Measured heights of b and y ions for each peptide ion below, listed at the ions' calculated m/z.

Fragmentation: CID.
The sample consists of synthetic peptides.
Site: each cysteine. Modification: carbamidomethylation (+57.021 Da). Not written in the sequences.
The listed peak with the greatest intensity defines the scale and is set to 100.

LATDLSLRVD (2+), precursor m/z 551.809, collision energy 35
185.128 13 b(2)
233.113 28 y(2)
286.176 7 b(3)
295.169 1 y(5)++
351.711 1 y(6)++
389.214 36 y(3)
401.203 17 b(4)
409.224 1 y(7)++
435.756 58 b(8)++
459.748 37 y(8)++
485.290 55 b(9)++
495.267 4 y(9)++
502.298 39 y(4)
514.287 39 b(5)
589.330 100 y(5)
601.319 11 b(6)
702.414 33 y(6)
714.403 12 b(7)
817.441 24 y(7)
870.504 94 b(8)
918.489 69 y(8)
969.573 6 b(9)
989.526 5 y(9)

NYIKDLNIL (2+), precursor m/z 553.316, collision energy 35
245.186 17 y(2)
260.150 1 b(4)++
278.114 37 b(2)
358.221 1 y(6)++
359.229 6 y(3)
374.205 2 b(6)++
391.198 35 b(3)
431.227 11 b(7)++
472.313 7 y(4)
487.769 100 b(8)++
496.295 14 y(8)++
519.293 1 b(4)
587.340 3 y(5)
634.320 3 b(5)
715.435 44 y(6)
747.404 11 b(6)
828.519 89 y(7)
861.446 65 b(7)
974.531 14 b(8)
991.582 1 y(8)

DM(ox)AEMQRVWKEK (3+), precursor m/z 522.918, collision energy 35
147.113 1 y(1)
263.070 7 b(2)
276.155 1 y(2)
334.107 3 b(3)
345.203 1 y(5)++
404.250 1 y(3)
423.253 2 y(6)++
439.678 2 b(7)++
463.149 3 b(4)
487.283 4 y(7)++
489.213 1 b(8)++
552.803 10 y(8)++
582.252 1 b(9)++
590.330 2 y(4)
594.190 1 b(5)
617.324 21 y(9)++
646.300 1 b(10)++
652.843 100 y(10)++
689.398 1 y(5)
710.821 4 b(11)++
722.248 1 b(6)
726.360 1 y(11)++
845.499 1 y(6)
878.349 1 b(7)
977.418 1 b(8)
1104.598 1 y(8)
1163.497 1 b(9)

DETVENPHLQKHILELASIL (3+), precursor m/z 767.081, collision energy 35
245.077 5 b(2)
245.186 5 y(2)
332.218 1 y(3)
346.124 3 b(3)
403.255 1 y(4)
445.193 2 b(4)
516.339 1 y(5)
518.241 1 b(9)++
574.235 1 b(5)
582.270 1 b(10)++
645.382 2 y(6)
646.318 1 b(11)++
688.278 2 b(6)
689.427 1 y(12)++
714.847 15 b(12)++
757.956 1 y(13)++
758.466 1 y(7)
771.389 1 b(13)++
785.331 1 b(7)
806.483 4 y(14)++
827.931 3 b(14)++
863.504 6 y(15)++
871.550 1 y(8)
892.452 4 b(15)++
922.390 1 b(8)
928.025 13 y(16)++
948.994 9 b(16)++
977.560 8 y(17)++
984.513 27 b(17)++
1008.609 4 y(9)
1028.029 100 b(18)++
1028.083 100 y(18)++
1084.571 37 b(19)++
1092.605 1 y(19)++
1136.704 1 y(10)
1163.533 1 b(10)
1264.762 1 y(11)
1291.628 1 b(11)
1377.846 1 y(12)
1611.958 1 y(14)
1654.855 1 b(14)

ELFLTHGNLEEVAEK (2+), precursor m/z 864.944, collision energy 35
276.155 2 y(2)
347.193 20 y(3)
390.202 17 b(3)
409.219 4 y(7)++
446.261 27 y(4)
466.240 2 y(8)++
513.274 2 b(9)++
563.280 31 y(10)++
575.304 18 y(5)
604.334 14 b(5)
613.804 16 y(11)++
642.317 12 b(11)++
670.346 29 y(12)++
704.346 23 y(6)
741.393 24 b(6)
743.880 47 y(13)++
791.891 35 b(14)++
798.414 17 b(7)
800.422 67 y(14)++
817.430 37 y(7)
912.457 12 b(8)
931.473 21 y(8)
988.495 97 y(9)
1025.542 9 b(9)
1125.553 100 y(10)
1154.584 12 b(10)
1226.601 75 y(11)
1283.627 25 b(11)
1339.685 20 y(12)
1382.695 41 b(12)
1453.732 26 b(13)
1486.754 2 y(13)
1582.775 24 b(14)

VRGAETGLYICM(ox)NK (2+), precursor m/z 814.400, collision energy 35
256.177 4 b(2)
261.156 7 y(2)
313.198 1 b(3)
384.235 5 b(4)
408.191 6 y(3)
513.278 32 b(5)
530.793 3 b(10)++
558.265 2 y(9)++
568.222 41 y(4)
614.326 12 b(6)
658.305 2 y(11)++
671.347 9 b(7)
681.306 19 y(5)
741.347 8 b(13)++
764.866 20 y(13)++
784.431 83 b(8)
844.369 26 y(6)
947.495 54 b(9)
957.453 3 y(7)
1014.475 10 y(8)
1060.579 100 b(10)
1115.522 23 y(9)
1220.609 24 b(11)
1244.565 4 y(10)
1367.645 11 b(12)
1372.624 14 y(12)
1481.688 6 b(13)

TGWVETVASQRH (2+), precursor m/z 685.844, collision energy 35
312.178 9 y(2)
345.156 32 b(3)
349.191 1 y(6)++
399.714 3 y(7)++
440.236 11 y(3)
444.224 17 b(4)
464.236 4 y(8)++
513.770 22 y(9)++
527.268 66 y(4)
573.267 12 b(5)
598.306 100 y(5)
606.810 28 y(10)++
608.309 5 b(11)++
635.320 7 y(11)++
674.314 5 b(6)
697.374 33 y(6)
773.383 7 b(7)
798.422 67 y(7)
844.420 6 b(8)
927.464 83 y(8)
931.452 1 b(9)
1026.533 31 y(9)
1059.510 2 b(10)
1212.612 1 y(10)
1215.612 39 b(11)
1269.633 1 y(11)

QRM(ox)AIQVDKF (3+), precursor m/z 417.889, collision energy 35
143.087 1 b(2)++
166.086 51 y(1)
205.108 1 y(3)++
216.605 4 b(3)++
252.123 76 b(4)++
254.642 6 y(4)++
308.665 77 b(5)++
318.671 20 y(5)++
372.695 49 b(6)++
375.213 7 y(6)++
409.208 85 y(3)
410.732 2 y(7)++
432.202 3 b(3)
484.250 3 y(8)++
503.239 28 b(4)
508.277 74 y(4)
543.790 21 b(9)++
562.300 2 y(9)++
616.324 19 b(5)
636.335 100 y(5)
744.382 2 b(6)
749.419 1 y(6)
820.456 1 y(7)
843.451 1 b(7)
958.477 1 b(8)

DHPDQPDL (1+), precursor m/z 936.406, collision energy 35
344.182 4 y(3)
350.146 1 b(3)
465.173 9 b(4)
472.240 4 y(4)
587.267 1 y(5)
593.231 67 b(5)
684.320 100 y(6)
690.284 4 b(6)
805.311 21 b(7)
821.379 11 y(7)

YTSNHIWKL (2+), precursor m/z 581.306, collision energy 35
260.197 24 y(2)
265.118 17 b(2)
280.184 1 y(4)++
302.130 1 b(5)++
348.713 2 y(5)++
352.150 1 b(3)
446.276 44 y(3)
449.251 32 y(7)++
451.711 4 b(7)++
466.193 7 b(4)
499.775 24 y(8)++
515.759 98 b(8)++
559.360 34 y(4)
603.252 13 b(5)
696.419 8 y(5)
716.336 60 b(6)
810.462 9 y(6)
897.494 41 y(7)
902.416 100 b(7)
998.542 6 y(8)
1030.510 5 b(8)

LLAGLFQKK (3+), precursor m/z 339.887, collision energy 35
138.108 1 y(2)++
147.113 1 y(1)
202.137 1 y(3)++
227.175 31 b(2)
275.671 1 y(4)++
298.213 1 b(3)
332.213 1 y(5)++
355.234 1 b(4)
396.242 66 y(7)++
403.266 1 y(3)
436.274 1 b(8)++
452.784 100 y(8)++
468.318 1 b(5)
550.335 2 y(4)
615.386 1 b(6)
663.419 1 y(5)
720.440 1 y(6)
743.445 1 b(7)
791.477 1 y(7)

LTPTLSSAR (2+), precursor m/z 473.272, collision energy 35
175.119 1 y(1)
215.139 10 b(2)
246.156 1 y(2)
312.192 1 b(3)
333.188 1 y(3)
366.206 100 y(7)++
413.239 1 b(4)
416.730 1 y(8)++
420.220 3 y(4)
526.324 2 b(5)
533.304 1 y(5)
613.356 1 b(6)
634.352 1 y(6)
700.388 1 b(7)
731.405 30 y(7)
771.425 1 b(8)
832.452 1 y(8)